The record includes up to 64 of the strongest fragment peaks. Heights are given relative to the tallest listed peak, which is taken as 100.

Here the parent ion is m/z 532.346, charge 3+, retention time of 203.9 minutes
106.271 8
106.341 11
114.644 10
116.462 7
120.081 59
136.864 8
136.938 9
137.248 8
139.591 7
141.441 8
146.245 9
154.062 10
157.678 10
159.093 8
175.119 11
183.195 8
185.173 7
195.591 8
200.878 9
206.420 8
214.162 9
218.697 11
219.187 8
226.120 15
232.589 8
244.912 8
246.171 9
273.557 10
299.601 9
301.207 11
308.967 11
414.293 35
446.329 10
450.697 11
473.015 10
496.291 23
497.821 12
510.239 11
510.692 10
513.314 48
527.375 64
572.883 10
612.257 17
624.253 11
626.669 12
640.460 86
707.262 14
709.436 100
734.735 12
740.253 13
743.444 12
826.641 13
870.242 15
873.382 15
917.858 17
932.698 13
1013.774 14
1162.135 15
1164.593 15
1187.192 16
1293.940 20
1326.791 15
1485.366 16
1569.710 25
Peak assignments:
| m/z | ion |
|---|---|
| 175.12 | y1 |
| 513.31 | y4 |
| 709.44 | y6 |
| 301.21 | b1 |
| 414.29 | b2 |
| 527.38 | b3 |
| 640.46 | b4 |
| 496.29 | y4-NH3 |
| 226.12 | internal PQ |
| 120.08 | immonium F |
Rank 1: [TMT6plex]-AIIIFVPVPQLR
Conf.: very high, 99%
Monoisotopic mass: 1594.0173 Da

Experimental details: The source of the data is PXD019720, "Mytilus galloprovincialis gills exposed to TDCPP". Biological source: Mytilus galloprovincialis. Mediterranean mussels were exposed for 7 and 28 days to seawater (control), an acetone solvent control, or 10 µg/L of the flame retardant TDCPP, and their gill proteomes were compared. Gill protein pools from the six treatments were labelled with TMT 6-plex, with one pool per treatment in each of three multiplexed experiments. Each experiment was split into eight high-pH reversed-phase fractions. Sample conditions: run type: fraction series; material: gills; mixed conditions: control, solvent control (acetone) and TDCPP 10 µg/L at 7 and 28 days; extract: high pH reversed-phase peptide fraction; fraction: fraction 8. Enzyme: trypsin. The instrument in this experiment was LTQ Orbitrap Elite.